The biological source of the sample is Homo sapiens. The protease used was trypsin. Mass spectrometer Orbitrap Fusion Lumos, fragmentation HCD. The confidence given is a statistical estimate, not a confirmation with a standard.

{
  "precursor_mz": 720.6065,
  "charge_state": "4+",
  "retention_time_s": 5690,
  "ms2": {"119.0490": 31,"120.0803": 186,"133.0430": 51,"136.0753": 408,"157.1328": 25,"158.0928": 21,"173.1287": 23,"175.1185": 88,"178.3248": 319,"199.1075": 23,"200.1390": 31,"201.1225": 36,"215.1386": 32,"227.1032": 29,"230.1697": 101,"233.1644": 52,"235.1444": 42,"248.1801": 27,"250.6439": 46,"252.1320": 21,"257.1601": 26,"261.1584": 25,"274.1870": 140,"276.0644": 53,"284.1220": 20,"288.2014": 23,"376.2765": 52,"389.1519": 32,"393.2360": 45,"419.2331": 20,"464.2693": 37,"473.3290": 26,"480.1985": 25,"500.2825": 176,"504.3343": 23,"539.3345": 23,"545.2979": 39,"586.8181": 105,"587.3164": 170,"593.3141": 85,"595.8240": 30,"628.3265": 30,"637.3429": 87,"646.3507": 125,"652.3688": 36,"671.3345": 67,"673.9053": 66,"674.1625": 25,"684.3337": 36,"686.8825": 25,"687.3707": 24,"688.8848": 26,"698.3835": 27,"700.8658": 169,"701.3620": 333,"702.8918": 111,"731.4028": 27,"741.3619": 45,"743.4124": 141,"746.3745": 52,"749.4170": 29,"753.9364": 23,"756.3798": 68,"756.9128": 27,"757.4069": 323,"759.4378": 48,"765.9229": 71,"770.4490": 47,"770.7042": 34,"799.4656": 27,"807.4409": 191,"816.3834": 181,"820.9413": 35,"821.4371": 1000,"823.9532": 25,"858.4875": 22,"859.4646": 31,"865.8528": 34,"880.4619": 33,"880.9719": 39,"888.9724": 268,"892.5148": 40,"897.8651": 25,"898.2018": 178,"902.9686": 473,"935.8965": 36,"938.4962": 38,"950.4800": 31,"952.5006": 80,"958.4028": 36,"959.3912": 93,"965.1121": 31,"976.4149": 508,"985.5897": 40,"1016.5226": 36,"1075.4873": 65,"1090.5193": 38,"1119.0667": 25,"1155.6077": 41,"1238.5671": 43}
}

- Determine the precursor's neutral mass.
  That works out to 2878.397 Da: (m/z − 1.00728) × 4.

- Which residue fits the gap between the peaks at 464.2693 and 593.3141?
  Spacing 129.0448 -> glutamate (E), residue mass 129.0426.

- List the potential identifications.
  - (tmt)-YAEYFLRPMLQYVC(cam)DNSPEVR (secure, 99%)

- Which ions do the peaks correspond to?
  175.1185 y1, 274.1870 y2, 500.2825 y4, 250.6439 y4(2+), 587.3164 y5, 701.3620 y6, 816.3834 y7, 976.4149 y8, 1075.4873 y9, 393.2360 b1, 464.2693 b2, 593.3141 b3, 756.3798 b4, 1016.5226 b6, 586.8181 b7(2+), 700.8658 b9(2+), 757.4069 b10(2+), 821.4371 b11(2+), 902.9686 b12(2+), 952.5006 b13(2+), 158.0928 y1-NH3, 257.1601 y2-NH3, 684.3337 y6-NH3, 958.4028 y8-H2O, 959.3912 y8-NH3, 480.1985 y8-NH3(2+), 1155.6077 b7-NH3, 199.1075 int(PE-CO), 227.1032 int(PE), 233.1644 int(FL-CO), 261.1584 int(FL), 276.0644 int(C(cam)D), 120.0803 Imm-F, 133.0430 Imm-C(cam), 136.0753 Imm-Y, 230.1697 tag ion

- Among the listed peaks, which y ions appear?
  y1, y2, y4, y5, y6, y7, y8 and y9.

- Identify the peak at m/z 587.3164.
  The ion at m/z 587.3164 is y5, corresponding to the last 5 residues (SPEVR), charge 1+.

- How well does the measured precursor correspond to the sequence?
  m/z calculated: 720.6069. Resulting error: -0.6 ppm.